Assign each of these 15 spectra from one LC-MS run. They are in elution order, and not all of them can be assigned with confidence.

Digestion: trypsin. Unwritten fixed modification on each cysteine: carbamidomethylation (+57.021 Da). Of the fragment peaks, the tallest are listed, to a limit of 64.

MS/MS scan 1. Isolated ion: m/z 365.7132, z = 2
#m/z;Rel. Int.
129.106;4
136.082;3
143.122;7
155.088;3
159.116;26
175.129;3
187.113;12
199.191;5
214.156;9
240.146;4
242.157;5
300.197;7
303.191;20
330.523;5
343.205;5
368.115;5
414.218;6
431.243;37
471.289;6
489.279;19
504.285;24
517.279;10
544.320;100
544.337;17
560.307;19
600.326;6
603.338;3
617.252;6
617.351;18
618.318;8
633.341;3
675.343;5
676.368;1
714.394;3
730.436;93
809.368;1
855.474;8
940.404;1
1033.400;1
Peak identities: a2 (159.116), b3 (300.197), y4 (431.243), y5 (544.320)
Possible peptides:
1. SVLQGAR, probability 0.55

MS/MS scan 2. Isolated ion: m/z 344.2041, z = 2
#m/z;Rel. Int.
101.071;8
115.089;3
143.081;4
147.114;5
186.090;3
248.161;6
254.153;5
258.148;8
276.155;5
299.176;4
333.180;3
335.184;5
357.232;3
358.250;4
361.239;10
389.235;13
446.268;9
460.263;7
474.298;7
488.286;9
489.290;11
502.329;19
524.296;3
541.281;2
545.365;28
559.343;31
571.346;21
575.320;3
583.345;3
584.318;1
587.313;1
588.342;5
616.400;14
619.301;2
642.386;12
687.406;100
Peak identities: y1 (147.114), b4 (299.176), y3 (389.235), y4 (446.268), y6 (588.342)
Possible peptides:
1. VAAGELK, probability 0.85
Share of listed intensity explained: 9% | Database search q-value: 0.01

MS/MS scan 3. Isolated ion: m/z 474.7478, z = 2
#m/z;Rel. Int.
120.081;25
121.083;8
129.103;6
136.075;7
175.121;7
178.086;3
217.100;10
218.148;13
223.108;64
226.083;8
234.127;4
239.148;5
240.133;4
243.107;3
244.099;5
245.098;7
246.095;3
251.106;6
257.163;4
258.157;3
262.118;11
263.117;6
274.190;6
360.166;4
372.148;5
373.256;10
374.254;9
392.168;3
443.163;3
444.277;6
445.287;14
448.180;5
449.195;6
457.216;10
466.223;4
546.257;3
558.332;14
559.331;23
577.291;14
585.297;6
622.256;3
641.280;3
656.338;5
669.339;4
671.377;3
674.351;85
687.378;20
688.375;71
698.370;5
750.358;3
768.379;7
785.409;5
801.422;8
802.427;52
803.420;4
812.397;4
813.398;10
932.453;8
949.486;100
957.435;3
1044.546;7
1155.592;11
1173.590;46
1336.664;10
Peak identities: imm. F (120.081), y1 (175.121), a2 (234.127), y2-NH3 (257.163), b2 (262.118), y2 (274.190), y3 (373.256), y5 (558.332), y6 (687.378), y7 (801.422)
Possible peptides:
1. FNENAVVR, probability 0.90
Share of listed intensity explained: 13% | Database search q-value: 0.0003

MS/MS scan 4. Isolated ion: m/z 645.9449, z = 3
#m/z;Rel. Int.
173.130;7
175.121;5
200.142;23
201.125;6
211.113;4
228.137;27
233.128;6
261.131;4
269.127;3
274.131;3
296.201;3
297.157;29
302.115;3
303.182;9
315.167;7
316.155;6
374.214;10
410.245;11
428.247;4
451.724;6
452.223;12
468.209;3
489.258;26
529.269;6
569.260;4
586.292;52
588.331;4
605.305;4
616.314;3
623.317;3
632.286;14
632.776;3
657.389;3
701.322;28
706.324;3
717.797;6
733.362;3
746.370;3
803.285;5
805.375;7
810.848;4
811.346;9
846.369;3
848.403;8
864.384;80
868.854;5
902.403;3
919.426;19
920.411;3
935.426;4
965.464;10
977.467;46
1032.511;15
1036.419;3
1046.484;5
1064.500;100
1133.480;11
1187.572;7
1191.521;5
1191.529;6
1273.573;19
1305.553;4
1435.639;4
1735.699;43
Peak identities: a2 (173.130), b2 (201.125), b3 (316.155), y12++ (717.797), y13++ (810.848), y7-H2O (846.369), y7 (864.384), y10 (1191.521), y11 (1305.553), y14 (1735.699)
Possible peptides:
1. SLDWENPTEREDDSDK, probability 0.90
Share of listed intensity explained: 21% | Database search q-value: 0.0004

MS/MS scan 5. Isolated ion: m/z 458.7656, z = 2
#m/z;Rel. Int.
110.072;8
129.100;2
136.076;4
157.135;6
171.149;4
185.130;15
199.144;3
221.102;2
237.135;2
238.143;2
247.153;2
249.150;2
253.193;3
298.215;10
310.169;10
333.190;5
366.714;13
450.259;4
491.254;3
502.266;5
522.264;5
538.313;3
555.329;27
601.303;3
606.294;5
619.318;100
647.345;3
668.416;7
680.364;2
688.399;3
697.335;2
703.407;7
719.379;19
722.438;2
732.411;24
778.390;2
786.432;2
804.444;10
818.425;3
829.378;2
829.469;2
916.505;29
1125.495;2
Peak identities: a2 (157.135), b2 (185.130), b3 (298.215), y5++ (310.169), y6++ (366.714), p-NH3++ (450.259), y4 (522.264), y5-CH4SO (555.329), y5 (619.318), y6-CH4SO (668.416), y6 (732.411)
Possible peptides:
1. ALLPSM(+15.99)LR, probability 0.65
2. ALLPSM(+15.99)IR, probability 0.10
The sequence fits with Ile and with Leu.

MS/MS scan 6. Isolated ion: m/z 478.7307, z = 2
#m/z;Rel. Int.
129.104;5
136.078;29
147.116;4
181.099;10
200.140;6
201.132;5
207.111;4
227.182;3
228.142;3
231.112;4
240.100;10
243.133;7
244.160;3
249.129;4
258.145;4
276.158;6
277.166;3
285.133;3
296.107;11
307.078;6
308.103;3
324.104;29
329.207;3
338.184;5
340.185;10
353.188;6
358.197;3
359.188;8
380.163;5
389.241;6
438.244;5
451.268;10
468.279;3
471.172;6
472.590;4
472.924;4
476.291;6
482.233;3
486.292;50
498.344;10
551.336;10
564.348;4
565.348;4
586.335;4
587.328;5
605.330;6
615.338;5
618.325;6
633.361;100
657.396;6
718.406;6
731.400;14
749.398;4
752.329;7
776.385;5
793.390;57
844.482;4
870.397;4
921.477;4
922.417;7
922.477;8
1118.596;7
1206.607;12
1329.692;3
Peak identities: y1-H2O (129.104), imm. Y (136.078), internal IE (243.133), y2-H2O (258.145), y2 (276.158), a2 (296.107), b2 (324.104), internal PIE (340.185), y3 (389.241), y4-H2O (468.279), b3 (471.172), y4 (486.292), y5-H2O (615.338), y5 (633.361), y6 (793.390)
Possible peptides:
1. YCFPIEK, probability 0.99
Share of listed intensity explained: 54% | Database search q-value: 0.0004

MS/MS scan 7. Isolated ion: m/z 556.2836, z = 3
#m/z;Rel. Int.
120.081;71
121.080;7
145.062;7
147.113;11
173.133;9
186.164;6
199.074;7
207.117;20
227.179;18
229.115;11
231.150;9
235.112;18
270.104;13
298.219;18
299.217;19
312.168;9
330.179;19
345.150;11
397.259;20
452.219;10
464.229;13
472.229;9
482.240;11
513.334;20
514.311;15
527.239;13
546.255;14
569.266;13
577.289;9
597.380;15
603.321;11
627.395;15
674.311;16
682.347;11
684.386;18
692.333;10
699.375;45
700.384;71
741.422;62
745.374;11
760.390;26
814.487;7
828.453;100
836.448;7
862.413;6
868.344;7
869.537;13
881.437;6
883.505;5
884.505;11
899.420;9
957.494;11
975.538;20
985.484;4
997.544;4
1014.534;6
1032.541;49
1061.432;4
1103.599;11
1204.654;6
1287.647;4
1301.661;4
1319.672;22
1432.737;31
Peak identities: imm. F (120.081), internal SG (145.062), y1 (147.113), a2 (207.117), b2 (235.112), b3-H2O (330.179), y3 (397.259), b5-H2O (546.255), y5 (597.380), b7-H2O (674.311), b7 (692.333), y7 (741.422), y15++ (760.390), y8 (828.453), y9 (975.538), y10-H2O (1014.534), y10 (1032.541), y11 (1103.599), y12 (1204.654), y13-H2O (1301.661), y13 (1319.672), y14 (1432.737)
Possible peptides:
1. FSIDTAGFSGSSLHIK, probability 0.99
Share of listed intensity explained: 51% | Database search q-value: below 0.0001

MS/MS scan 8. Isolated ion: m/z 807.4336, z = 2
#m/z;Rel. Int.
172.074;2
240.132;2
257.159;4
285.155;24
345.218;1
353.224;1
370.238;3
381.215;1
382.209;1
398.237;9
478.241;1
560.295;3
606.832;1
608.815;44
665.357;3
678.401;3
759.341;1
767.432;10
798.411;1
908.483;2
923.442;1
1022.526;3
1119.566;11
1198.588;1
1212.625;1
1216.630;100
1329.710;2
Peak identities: b2 (172.074), a3 (257.159), b3 (285.155), y3 (345.218), b4-NH3 (381.215), b4 (398.237), y10++ (560.295), y11++ (608.815), y12++ (665.357), y6 (678.401), y8 (908.483), y9 (1022.526), y10 (1119.566), y11 (1216.630), y12 (1329.710)
Possible peptides:
1. GNILPPNTEGYIGIR, probability 0.99
Share of listed intensity explained: 89% | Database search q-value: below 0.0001

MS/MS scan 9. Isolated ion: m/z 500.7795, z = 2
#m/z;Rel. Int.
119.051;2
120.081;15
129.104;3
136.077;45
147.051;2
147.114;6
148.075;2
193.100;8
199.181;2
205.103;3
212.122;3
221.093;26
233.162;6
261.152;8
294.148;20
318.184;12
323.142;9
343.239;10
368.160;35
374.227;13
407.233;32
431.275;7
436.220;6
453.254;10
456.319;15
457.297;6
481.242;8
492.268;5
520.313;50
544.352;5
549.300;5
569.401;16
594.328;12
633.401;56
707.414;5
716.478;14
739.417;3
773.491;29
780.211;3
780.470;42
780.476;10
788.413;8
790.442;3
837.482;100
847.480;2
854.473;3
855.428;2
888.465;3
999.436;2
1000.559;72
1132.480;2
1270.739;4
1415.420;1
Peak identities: imm. F (120.081), y1-H2O (129.104), imm. Y (136.077), y1 (147.114), a2 (193.100), b2 (221.093), y2 (294.148), internal GFL (318.184), b3 (368.160), y3 (407.233), y4-CH4SO (456.319), b4 (481.242), p-NH3++ (492.268), y4 (520.313), y5-CH4SO (569.401), b5 (594.328), y5 (633.401), b6 (707.414), y7-CH4SO (773.491), y6 (780.470), y7 (837.482), p (1000.559)
Possible peptides:
1. YGFLLLM(+15.99)K, probability 0.99
Share of listed intensity explained: 80% | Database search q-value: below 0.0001

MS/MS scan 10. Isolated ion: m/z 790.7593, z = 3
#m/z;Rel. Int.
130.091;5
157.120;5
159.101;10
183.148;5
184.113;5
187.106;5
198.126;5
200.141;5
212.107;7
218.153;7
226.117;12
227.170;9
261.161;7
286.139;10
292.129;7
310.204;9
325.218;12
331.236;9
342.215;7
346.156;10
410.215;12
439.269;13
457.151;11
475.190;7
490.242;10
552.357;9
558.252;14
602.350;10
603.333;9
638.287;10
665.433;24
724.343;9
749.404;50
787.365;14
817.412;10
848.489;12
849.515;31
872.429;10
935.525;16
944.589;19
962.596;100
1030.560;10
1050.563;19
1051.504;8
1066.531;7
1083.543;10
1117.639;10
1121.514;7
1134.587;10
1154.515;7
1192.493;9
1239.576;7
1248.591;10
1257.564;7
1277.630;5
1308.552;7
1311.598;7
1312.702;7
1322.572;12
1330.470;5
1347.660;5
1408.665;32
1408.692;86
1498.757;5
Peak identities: y2-H2O (200.141), y2 (218.153), y3 (331.236), internal NKPV (439.269), y6 (602.350), b6 (665.433), y8 (848.489), b8 (849.515), y9 (935.525), b9-H2O (944.589), b9 (962.596), y10 (1050.563), y13 (1408.665)
Possible peptides:
1. ILNKPVPSLPNM(+15.99)DSVFAEAIAK, probability 0.90
Share of listed intensity explained: 35% | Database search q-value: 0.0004

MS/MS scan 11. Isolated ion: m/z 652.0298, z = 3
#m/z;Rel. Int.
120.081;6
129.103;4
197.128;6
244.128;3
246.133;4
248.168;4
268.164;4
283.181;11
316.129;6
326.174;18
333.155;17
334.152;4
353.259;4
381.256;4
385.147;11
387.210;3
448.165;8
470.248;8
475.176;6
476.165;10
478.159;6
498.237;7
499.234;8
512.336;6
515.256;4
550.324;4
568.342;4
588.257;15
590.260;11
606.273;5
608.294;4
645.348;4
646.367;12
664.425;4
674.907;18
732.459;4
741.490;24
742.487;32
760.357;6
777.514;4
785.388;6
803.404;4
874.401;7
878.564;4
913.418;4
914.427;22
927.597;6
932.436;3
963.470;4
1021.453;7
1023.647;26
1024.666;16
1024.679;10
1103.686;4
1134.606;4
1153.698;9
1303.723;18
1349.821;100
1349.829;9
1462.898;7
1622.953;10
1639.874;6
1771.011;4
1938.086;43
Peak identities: imm. F (120.081), y1-H2O (129.103), internal PGL (268.164), b3-NH3 (316.129), internal PVE (326.174), b3 (333.155), b4-H2O (475.176), b4-NH3 (476.165), y10++ (512.336), y11-NH3++ (568.342), b5-H2O (588.257), b5 (606.273), p-NH3+++ (646.367), y13++ (674.907), y7 (741.490), b8-H2O (913.418), y10 (1023.647)
Possible peptides:
1. QGFCIPVEPGKPGLLLTK, probability 0.60

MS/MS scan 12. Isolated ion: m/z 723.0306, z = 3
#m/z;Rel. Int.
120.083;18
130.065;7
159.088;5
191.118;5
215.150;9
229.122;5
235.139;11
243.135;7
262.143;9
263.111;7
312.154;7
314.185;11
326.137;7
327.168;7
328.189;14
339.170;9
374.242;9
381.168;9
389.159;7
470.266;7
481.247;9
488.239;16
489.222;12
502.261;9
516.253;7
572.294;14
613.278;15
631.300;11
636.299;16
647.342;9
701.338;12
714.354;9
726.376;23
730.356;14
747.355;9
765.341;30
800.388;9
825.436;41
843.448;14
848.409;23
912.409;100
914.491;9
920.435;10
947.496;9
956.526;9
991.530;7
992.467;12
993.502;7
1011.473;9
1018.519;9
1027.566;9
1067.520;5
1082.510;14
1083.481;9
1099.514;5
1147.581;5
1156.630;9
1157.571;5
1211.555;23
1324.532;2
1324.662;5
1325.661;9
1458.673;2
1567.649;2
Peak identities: imm. F (120.083), b2 (243.135), b3-H2O (312.154), y3 (374.242), b6-H2O (613.278), b6 (631.300), y5 (636.299), b7-H2O (726.376), y6 (765.341), b8-H2O (825.436), b8 (843.448), y7-CH4SO (848.409), y7 (912.409), b9 (956.526), y8 (1011.473), y9-CH4SO (1018.519), y9 (1082.510), b11 (1156.630), y10 (1211.555), y11 (1324.662)
Possible peptides:
1. ELSSVDLVIEAVFEDM(+15.99)NLK, probability 0.99
Share of listed intensity explained: 52% | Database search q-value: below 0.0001

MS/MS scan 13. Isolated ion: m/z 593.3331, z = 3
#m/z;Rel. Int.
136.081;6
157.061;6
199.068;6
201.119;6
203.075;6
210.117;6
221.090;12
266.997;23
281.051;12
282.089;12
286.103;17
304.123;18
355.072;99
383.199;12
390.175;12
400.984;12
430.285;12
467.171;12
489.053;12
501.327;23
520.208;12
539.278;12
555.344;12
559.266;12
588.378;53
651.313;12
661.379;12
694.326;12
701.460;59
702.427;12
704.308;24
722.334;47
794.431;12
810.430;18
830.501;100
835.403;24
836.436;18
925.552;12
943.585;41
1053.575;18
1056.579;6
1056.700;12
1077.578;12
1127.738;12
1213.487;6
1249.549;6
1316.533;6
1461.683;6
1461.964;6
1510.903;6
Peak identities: b2-H2O (157.061), b3-H2O (286.103), b4 (467.171), y11-H2O++ (555.344), y6 (588.378), y7 (701.460), b7 (722.334), y8 (830.501), y9 (943.585)
Possible peptides:
1. SSEYIAAILELSALVAK, probability 0.90
Share of listed intensity explained: 38% | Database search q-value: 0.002

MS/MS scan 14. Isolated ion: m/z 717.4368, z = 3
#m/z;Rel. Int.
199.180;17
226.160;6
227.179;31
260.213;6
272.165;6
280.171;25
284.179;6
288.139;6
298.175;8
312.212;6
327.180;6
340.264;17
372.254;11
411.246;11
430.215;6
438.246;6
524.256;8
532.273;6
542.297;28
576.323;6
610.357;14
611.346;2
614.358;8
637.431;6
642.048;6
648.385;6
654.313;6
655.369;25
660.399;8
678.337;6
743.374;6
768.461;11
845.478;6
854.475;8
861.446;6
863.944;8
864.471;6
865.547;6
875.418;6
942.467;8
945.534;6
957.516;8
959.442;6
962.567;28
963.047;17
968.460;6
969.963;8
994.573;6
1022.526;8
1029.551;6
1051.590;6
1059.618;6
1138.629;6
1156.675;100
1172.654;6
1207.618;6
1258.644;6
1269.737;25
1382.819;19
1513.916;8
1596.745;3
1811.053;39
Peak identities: a2 (199.180), b2 (227.179), internal LPS (298.175), b3 (340.264), y3 (372.254), internal PSLML (542.297), b6 (637.431), y17+++ (642.048), b7 (768.461), y7 (845.478), y17++ (962.567), y9 (1059.618), y10 (1156.675), y11 (1269.737), y12 (1382.819), y16 (1811.053)
Possible peptides:
1. IILPSLMLLPLTWLSSPKK, probability 0.99
Share of listed intensity explained: 51% | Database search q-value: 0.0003

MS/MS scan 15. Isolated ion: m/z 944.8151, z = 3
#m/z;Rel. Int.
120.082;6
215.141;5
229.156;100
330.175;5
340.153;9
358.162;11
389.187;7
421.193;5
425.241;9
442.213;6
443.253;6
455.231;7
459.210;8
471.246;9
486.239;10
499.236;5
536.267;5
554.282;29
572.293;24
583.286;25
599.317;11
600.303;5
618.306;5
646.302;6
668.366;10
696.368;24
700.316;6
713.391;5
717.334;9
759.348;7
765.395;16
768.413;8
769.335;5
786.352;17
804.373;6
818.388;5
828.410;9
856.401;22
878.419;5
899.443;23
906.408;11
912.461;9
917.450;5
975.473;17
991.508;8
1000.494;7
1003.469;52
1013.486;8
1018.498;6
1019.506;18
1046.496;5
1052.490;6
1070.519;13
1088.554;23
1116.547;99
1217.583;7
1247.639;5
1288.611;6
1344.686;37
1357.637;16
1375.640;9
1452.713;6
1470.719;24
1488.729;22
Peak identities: imm. F (120.082), a2 (215.141), y2 (229.156), b3-H2O (340.153), b3 (358.162), internal PVMN (442.213), b4 (471.246), b5-H2O (554.282), b5 (572.293), internal PPPYQ (583.286), internal PPYQL (599.317), internal PVMNGF (646.302), internal PPPYQL (696.368), internal PPYQLC (759.348), b7 (768.413), b8 (899.443), b9 (1013.486), b10-H2O (1052.490), b10 (1070.519), b11 (1217.583), y10 (1247.639), b12 (1288.611), y11 (1344.686), b13-H2O (1357.637), b13 (1375.640), b14-H2O (1470.719), b14 (1488.729)
Possible peptides:
1. EIDITPVMNGFASLPPPYQLCFIPL, probability 0.99
Share of listed intensity explained: 50% | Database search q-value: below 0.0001